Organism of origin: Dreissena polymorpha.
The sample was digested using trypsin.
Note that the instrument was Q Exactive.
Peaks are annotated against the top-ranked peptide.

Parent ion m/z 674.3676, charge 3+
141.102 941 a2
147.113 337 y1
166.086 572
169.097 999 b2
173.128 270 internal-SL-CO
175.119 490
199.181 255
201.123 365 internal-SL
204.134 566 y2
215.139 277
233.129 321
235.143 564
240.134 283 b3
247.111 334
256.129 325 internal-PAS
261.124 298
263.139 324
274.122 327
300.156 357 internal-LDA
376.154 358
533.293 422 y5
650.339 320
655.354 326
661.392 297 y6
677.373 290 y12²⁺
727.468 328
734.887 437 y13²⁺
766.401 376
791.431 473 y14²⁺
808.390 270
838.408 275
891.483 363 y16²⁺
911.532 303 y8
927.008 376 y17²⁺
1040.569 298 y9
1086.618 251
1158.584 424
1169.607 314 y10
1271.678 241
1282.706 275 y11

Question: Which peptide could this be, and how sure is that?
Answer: APASLLDALEEHLKSLEGK (confidence 99%)